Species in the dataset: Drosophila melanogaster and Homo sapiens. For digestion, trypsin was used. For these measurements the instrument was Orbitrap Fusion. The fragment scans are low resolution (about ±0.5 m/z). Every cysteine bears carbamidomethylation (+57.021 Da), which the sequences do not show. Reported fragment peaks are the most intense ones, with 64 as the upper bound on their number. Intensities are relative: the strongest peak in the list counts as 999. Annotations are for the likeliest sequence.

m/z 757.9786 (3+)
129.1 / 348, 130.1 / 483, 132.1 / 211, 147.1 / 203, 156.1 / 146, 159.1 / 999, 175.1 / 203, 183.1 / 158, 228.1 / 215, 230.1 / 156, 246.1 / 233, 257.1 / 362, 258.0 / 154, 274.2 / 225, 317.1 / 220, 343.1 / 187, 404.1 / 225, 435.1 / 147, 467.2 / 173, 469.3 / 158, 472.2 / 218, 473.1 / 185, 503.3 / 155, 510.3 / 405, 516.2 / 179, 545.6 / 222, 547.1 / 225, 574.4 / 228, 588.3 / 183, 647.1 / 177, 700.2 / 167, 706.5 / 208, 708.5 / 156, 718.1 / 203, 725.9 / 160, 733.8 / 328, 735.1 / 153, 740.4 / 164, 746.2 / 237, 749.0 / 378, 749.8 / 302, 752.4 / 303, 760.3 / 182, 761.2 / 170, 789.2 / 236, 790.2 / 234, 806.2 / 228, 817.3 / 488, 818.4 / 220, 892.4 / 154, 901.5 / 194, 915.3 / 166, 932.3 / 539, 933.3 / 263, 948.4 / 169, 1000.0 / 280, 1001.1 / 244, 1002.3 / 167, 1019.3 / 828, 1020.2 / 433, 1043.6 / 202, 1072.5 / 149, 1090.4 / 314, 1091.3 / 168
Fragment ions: 147.1: y1 +K | 472.2: y4 +TSH | 760.3: y7 +SSN | 817.3: y8 +G | 932.3: y9 +N[+0.9840] | 1019.3: y10 +S | 510.3: y10^2+ | 1090.4: y11 +A | 733.8: y15^2+ | 1000.0: y20^2+ | 1043.6: y21^2+ +S | 274.2: b2 +WS | 806.2: b7 | 129.1: y1-H2O | 915.3: y9-NH3 | 343.1: b3-H2O | 718.1: b6-NH3 | 789.2: b7-NH3 | 246.1: a2 | 159.1: Imm-W | 818.4: y8 M+1 | 933.3: y9 M+1 | 1020.2: y10 M+1 | 1091.3: y11 M+1
ID: WSSEMNAMSSAASN[+0.9840]GSSNTSHK 75%; WSSEMNAMSSAASNGSSN[+0.9840]TSHK 15%
The site of the modification is ambiguous.
Protein match: Caprin homolog (Capr, Q9I7D3)
Residues: 746-767
Measured neutral mass: 2270.914 Da